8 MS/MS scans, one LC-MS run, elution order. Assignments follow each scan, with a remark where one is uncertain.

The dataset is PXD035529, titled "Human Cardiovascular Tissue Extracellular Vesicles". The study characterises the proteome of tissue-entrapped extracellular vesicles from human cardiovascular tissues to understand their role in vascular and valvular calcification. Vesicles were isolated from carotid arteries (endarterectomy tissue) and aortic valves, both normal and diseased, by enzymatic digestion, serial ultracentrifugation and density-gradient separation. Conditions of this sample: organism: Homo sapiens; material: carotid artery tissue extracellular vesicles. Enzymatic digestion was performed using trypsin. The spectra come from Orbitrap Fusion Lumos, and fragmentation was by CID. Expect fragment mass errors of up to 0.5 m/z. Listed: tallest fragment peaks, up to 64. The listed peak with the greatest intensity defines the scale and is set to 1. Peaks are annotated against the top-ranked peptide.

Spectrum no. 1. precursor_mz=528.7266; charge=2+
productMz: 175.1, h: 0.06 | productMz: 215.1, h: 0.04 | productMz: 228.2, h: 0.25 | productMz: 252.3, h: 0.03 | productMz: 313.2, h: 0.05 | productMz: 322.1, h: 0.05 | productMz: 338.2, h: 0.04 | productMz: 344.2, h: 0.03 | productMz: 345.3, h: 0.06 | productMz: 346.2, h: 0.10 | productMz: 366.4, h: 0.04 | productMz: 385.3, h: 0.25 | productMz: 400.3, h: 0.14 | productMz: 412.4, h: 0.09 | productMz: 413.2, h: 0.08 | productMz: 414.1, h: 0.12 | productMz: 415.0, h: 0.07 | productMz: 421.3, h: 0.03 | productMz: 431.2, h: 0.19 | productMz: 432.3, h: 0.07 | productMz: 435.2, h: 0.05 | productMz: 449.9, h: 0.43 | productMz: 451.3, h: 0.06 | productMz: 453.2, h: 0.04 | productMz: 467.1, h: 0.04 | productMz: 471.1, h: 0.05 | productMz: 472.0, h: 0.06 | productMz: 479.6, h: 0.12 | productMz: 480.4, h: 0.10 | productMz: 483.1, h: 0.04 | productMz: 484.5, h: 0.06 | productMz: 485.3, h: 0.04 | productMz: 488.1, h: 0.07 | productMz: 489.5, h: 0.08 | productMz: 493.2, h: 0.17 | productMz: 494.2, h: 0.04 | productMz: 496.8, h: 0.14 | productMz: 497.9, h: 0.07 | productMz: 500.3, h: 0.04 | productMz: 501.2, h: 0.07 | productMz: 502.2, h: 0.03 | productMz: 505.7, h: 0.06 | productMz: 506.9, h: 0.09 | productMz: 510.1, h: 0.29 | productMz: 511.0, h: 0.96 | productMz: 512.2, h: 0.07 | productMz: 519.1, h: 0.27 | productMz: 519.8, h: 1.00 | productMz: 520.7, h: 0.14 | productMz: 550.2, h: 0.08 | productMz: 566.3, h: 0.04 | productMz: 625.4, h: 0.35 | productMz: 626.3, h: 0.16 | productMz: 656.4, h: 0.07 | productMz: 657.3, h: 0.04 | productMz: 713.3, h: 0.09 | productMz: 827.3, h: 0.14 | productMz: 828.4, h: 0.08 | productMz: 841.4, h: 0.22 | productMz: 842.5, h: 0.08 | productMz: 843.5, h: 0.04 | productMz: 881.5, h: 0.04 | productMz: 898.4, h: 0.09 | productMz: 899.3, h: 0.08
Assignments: 175.1 (y1), 322.1 (y2), 344.2 (b4), 414.1 (y6^2+), 435.2 (y3), 449.9 (y7^2+), 493.2 (y8^2+), 506.9 (b5), 519.8 (precursor-18^2+), 550.2 (y4), 713.3 (y5), 827.3 (y6), 828.4 (y6 M+1), 898.4 (y7)
Match: ASANM(diox)DLM(ox)R (0.90)
Molecular formula: C39H69N13O17S2 | Mass error: +1.0 ppm

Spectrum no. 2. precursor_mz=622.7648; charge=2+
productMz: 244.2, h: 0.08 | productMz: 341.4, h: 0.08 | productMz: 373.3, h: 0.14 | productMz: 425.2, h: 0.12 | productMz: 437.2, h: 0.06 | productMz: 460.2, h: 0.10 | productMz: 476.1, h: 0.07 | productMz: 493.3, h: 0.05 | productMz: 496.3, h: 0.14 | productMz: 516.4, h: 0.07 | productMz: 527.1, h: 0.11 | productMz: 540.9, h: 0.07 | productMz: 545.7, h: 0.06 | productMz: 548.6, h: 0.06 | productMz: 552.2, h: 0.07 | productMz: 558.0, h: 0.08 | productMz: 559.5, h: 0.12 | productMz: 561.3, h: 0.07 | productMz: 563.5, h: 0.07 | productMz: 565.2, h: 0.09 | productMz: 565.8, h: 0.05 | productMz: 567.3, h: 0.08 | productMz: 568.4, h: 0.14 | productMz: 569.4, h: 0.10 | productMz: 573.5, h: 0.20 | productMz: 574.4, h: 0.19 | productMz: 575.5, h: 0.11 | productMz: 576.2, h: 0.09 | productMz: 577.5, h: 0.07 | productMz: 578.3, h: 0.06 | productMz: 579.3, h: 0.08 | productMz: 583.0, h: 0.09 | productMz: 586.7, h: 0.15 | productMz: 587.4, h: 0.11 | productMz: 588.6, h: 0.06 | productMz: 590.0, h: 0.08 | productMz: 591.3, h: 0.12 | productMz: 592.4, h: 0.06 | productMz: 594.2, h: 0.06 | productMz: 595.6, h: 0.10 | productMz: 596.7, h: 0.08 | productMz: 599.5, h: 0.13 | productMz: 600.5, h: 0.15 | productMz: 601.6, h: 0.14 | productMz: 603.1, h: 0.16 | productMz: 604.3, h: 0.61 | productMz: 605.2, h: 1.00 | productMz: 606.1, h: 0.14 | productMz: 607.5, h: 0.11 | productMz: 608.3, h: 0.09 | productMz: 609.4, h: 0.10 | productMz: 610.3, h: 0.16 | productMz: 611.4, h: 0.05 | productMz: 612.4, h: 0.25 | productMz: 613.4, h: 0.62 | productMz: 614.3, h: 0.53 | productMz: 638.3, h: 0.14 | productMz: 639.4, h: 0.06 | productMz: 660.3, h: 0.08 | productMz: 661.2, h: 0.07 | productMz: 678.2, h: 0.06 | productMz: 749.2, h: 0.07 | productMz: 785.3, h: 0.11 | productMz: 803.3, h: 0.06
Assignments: 244.2 (y2-18), 425.2 (y3), 460.2 (b4), 496.3 (y4), 567.3 (y5), 613.4 (precursor-18^2+), 638.3 (y6), 639.4 (y6 M+1), 660.3 (b6-18), 678.2 (b6), 749.2 (b7), 785.3 (y7), 803.3 (b8-17)
Match: NSEEFAAAM(diox)SR (0.85)
Molecular formula: C49H77N15O21S | Mass error: +0.9 ppm

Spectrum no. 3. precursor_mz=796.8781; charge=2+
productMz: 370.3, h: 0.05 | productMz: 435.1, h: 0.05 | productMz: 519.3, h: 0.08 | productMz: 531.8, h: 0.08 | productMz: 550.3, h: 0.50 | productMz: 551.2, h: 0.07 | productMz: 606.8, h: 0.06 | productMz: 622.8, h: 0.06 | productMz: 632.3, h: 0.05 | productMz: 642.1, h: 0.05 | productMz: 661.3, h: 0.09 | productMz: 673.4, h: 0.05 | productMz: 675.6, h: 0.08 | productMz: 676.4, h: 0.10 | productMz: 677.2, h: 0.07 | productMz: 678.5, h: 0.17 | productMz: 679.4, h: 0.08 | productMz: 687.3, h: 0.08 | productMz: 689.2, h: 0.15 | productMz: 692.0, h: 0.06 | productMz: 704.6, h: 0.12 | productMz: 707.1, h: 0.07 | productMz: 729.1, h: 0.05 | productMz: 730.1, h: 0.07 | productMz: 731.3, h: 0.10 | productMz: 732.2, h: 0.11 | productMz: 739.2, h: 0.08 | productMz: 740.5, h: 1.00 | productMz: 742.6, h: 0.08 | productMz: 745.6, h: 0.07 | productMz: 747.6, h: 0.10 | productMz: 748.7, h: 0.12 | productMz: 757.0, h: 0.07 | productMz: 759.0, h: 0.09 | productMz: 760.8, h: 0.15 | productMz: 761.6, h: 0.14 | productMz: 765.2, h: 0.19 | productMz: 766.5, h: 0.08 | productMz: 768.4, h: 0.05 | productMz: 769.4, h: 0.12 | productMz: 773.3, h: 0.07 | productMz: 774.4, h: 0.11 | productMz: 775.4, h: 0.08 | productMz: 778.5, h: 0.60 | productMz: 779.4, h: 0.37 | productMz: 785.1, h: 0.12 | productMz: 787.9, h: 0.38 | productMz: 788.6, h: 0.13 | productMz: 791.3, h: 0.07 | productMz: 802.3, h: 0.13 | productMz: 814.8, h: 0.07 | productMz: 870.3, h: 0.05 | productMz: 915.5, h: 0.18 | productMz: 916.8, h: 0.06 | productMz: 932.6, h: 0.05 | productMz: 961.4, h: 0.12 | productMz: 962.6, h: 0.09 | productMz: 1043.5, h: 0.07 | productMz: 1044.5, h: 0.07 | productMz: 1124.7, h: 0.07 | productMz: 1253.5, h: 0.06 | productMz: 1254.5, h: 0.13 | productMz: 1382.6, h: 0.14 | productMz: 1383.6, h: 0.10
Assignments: 550.3 (y6), 551.2 (y6 M+1), 632.3 (b5), 661.3 (a6 or y7-17), 678.5 (y7), 679.4 (y7 M+1), 689.2 (b6), 692.0 (y13^2+), 740.5 (y14^2+), 773.3 (y8-18), 774.4 (y8-17 or a7), 787.9 (precursor-18^2+), 791.3 (y8), 802.3 (b7), 915.5 (b8), 961.4 (y10), 962.6 (y10 M+1), 1043.5 (b9), 1124.7 (y11), 1253.5 (y12), 1382.6 (y13), 1383.6 (y13 M+1)
Match: LPEEM(diox)GLLQGSSGDK (0.90)
Molecular formula: C65H109N17O27S | Mass error: +1.1 ppm

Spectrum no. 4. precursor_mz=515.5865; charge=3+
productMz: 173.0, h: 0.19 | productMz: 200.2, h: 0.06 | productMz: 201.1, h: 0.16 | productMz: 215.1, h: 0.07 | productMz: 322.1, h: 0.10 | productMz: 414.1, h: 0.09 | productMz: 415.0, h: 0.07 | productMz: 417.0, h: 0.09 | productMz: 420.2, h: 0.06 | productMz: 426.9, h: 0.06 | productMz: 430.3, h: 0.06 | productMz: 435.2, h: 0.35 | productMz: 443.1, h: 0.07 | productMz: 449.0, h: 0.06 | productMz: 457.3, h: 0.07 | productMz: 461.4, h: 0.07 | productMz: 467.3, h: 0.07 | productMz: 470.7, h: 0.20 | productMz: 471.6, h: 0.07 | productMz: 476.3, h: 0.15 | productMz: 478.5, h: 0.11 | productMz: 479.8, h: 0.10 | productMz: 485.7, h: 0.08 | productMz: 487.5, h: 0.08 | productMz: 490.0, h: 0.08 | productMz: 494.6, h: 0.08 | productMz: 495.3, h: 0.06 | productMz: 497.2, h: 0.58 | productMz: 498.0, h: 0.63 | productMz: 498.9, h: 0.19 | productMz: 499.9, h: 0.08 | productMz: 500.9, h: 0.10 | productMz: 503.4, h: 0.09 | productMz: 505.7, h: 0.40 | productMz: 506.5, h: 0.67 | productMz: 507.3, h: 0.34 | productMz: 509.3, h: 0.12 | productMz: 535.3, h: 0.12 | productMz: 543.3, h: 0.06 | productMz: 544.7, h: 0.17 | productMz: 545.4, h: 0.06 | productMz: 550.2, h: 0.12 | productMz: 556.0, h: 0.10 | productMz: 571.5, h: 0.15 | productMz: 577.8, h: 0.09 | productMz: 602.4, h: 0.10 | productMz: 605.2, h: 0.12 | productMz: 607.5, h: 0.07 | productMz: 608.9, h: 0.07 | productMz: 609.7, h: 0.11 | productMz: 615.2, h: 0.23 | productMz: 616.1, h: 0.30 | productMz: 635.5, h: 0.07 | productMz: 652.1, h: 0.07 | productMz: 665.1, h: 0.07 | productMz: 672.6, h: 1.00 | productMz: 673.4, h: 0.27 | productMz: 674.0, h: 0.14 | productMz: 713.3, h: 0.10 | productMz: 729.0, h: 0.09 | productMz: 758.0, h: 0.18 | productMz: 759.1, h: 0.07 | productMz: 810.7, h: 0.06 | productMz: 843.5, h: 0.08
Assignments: 200.2 (b2), 322.1 (y2), 414.1 (y6^2+), 435.2 (y3), 470.7 (y7^2+), 476.3 (b4), 498.0 (b8^2+), 535.3 (y8^2+), 550.2 (y4), 556.0 (b9^2+), 605.2 (b5), 713.3 (y5)
Match: AKFEELNM(diox)DLFR (0.90)
Molecular formula: C68H105N17O22S | Mass error: +2.3 ppm

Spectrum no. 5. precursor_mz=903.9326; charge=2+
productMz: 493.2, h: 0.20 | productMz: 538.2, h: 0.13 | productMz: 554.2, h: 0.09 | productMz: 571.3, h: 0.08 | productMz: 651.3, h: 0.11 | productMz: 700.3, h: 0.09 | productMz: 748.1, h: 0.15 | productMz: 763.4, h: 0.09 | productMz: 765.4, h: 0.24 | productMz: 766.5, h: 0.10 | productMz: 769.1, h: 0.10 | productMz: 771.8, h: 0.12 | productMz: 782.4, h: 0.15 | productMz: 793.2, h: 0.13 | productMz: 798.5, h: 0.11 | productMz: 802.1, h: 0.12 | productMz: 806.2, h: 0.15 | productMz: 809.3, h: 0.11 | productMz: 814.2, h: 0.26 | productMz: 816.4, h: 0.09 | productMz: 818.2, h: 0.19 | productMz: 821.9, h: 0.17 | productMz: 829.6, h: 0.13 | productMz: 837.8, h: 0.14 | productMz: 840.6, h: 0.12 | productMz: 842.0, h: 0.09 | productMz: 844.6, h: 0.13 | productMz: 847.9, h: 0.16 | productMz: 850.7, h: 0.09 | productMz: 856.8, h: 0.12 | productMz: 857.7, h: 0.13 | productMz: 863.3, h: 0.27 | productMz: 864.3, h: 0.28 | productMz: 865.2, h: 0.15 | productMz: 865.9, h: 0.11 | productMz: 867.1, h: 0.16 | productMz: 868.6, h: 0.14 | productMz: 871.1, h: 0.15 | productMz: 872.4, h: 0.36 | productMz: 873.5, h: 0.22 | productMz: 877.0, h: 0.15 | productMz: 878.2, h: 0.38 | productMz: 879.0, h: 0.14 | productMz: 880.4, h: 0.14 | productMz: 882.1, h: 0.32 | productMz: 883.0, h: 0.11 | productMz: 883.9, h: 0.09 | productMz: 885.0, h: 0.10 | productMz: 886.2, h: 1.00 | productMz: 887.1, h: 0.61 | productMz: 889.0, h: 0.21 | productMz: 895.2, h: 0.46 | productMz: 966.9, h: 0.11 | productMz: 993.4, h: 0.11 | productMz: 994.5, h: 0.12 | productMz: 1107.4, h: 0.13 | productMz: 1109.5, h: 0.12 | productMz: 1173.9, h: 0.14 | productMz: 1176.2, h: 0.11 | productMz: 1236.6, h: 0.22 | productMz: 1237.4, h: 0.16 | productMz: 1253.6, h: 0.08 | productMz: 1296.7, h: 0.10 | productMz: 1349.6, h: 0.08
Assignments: 538.2 (y4), 554.2 (b5-17 or y9^2+), 571.3 (b5), 651.3 (y5), 700.3 (b6), 765.4 (y6), 766.5 (y6 M+1), 814.2 (b7), 878.2 (y7), 879.0 (y7 M+1), 895.2 (precursor-18^2+), 993.4 (y8), 1107.4 (y9), 1236.6 (y10), 1349.6 (y11)
Match: SNQQLENDLNLM(diox)DIK (0.80)

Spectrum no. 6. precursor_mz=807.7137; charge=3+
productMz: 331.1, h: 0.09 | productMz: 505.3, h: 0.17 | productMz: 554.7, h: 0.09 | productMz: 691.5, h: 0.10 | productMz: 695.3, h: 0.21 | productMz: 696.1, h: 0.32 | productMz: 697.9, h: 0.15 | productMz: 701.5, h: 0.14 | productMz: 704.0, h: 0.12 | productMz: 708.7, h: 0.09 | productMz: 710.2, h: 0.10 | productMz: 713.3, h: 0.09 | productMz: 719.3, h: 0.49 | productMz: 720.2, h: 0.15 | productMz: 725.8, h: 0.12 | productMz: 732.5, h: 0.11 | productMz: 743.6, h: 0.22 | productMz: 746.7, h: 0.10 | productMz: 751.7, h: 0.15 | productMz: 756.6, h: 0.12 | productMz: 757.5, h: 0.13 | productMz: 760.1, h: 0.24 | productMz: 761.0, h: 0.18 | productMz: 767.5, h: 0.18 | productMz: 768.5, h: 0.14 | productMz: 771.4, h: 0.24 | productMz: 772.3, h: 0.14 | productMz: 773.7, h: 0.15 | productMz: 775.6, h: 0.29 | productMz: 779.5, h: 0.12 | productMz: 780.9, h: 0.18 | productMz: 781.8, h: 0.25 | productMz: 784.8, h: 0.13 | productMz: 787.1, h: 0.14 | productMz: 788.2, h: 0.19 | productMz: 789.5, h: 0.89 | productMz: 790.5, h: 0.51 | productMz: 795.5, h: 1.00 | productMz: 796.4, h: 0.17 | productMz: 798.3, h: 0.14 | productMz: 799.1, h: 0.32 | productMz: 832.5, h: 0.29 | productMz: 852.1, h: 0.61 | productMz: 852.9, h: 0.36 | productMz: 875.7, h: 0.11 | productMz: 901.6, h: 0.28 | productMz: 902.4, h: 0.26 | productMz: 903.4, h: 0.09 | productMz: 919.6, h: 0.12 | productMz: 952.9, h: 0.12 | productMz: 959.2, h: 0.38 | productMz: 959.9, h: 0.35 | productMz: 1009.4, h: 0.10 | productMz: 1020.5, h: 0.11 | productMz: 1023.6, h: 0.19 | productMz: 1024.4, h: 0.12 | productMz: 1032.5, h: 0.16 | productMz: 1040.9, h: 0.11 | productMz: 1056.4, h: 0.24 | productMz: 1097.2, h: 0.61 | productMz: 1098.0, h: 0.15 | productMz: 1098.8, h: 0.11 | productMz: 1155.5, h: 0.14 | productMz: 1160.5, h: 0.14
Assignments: 505.3 (b4), 695.3 (y12^2+), 701.5 (b6-18), 719.3 (b6), 720.2 (b6 M+1), 760.1 (y13^2+), 795.5 (y14^2+), 832.5 (b7), 852.1 (y15^2+), 901.6 (y16^2+), 959.2 (y17^2+), 1023.6 (y18^2+), 1032.5 (b9), 1097.2 (y19^2+)
Match: IDFEDVIAEPEGTHSFDGIW(ox)K (0.45); or IDFEDVIAEPEGTH(ox)SFDGIWK (0.25); or IDFEDVIAEP(ox)EGTHSFDGIWK (0.05)
Same sequence; the site is what is uncertain.

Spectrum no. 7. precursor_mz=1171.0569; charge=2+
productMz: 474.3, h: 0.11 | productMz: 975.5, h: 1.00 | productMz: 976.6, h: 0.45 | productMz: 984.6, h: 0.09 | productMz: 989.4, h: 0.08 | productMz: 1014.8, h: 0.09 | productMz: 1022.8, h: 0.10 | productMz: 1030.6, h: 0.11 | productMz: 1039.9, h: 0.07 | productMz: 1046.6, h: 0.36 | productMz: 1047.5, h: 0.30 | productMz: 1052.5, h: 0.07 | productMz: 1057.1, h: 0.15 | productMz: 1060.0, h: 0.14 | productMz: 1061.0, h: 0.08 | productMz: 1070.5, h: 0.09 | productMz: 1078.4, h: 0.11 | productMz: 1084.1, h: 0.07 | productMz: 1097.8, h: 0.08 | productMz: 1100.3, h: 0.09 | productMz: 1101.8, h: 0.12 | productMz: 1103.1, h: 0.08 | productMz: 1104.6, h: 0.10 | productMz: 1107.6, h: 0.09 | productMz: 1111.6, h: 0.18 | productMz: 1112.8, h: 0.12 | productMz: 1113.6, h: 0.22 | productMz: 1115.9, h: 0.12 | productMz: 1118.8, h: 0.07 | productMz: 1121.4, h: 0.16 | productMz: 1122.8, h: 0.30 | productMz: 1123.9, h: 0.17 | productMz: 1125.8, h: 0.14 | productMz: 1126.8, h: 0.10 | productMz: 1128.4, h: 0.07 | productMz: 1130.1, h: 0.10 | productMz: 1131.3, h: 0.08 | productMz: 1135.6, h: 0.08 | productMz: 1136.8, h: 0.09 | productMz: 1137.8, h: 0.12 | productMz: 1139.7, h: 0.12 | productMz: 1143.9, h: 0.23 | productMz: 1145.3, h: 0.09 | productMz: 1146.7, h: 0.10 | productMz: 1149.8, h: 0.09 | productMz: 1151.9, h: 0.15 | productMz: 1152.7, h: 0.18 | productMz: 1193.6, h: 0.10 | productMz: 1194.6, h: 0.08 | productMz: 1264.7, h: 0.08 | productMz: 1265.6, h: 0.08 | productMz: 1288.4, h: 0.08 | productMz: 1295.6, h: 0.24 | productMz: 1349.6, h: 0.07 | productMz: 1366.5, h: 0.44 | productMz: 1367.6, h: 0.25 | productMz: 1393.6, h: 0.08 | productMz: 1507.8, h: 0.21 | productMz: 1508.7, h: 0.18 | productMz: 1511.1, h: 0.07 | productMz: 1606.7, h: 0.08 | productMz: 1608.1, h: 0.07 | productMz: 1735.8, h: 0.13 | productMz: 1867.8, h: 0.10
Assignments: 474.3 (y4), 975.5 (y8), 976.6 (y8 M+1), 1046.6 (y9), 1047.5 (y9 M+1), 1104.6 (y19-18^2+), 1113.6 (y19^2+), 1193.6 (y10), 1194.6 (y10 M+1), 1264.7 (y11), 1265.6 (y11 M+1), 1295.6 (b11), 1349.6 (b12-17), 1366.5 (b12), 1367.6 (b12 M+1), 1393.6 (y12), 1507.8 (y13), 1508.7 (y13 M+1), 1606.7 (y14), 1735.8 (y15), 1867.8 (b16)
Match: DM(diox)DLVEVNEAFAPQYLAVER (0.85)
Molecular formula: C102H157N25O36S | Mass error: +2.1 ppm

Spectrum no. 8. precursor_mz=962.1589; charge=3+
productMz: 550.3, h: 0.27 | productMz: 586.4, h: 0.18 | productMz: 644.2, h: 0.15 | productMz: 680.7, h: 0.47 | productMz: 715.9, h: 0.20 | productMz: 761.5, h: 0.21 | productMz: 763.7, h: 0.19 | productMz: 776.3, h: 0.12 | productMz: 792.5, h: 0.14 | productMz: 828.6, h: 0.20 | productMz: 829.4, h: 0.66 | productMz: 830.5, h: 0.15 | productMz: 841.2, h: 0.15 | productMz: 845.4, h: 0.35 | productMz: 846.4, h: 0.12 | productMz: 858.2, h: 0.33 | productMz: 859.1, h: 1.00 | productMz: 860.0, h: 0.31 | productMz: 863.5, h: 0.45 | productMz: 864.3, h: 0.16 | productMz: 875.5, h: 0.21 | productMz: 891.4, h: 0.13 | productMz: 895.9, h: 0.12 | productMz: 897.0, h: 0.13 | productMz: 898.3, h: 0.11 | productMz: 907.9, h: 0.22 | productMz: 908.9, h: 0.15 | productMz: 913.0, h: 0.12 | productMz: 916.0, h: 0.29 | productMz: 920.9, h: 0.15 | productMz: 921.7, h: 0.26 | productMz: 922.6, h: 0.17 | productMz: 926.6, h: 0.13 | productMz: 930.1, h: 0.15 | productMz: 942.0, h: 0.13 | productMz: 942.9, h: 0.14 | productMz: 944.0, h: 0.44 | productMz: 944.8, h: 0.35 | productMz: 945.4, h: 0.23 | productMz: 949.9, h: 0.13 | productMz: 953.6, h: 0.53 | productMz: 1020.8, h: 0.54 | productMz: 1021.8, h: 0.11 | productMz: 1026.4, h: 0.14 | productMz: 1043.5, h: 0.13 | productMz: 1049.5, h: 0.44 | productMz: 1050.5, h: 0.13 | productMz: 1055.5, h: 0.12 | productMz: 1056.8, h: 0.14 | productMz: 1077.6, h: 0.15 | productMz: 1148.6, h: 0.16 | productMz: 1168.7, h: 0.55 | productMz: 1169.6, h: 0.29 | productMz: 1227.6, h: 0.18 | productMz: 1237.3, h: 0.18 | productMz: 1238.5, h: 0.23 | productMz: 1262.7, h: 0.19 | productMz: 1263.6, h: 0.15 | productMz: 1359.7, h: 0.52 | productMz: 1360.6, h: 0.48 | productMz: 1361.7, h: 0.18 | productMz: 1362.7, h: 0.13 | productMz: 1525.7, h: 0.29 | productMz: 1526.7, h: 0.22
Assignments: 715.9 (y14^2+), 761.5 (y7), 845.4 (b8), 846.4 (b8 M+1), 859.1 (y18^2+), 945.4 (y9), 1020.8 (y21^2+), 1055.5 (b10), 1077.6 (y22^2+), 1168.7 (b11), 1169.6 (b11 M+1), 1237.3 (y25^2+), 1262.7 (y12), 1263.6 (y12 M+1), 1359.7 (y13), 1360.6 (y13 M+1), 1525.7 (b16), 1526.7 (b16 M+1)
Match: GQILTM(ox)ANPIIGN(deam)GGAPDTTALDELGLSK (0.85)
Molecular formula: C123H206N32O45S | Mass error: +0.5 ppm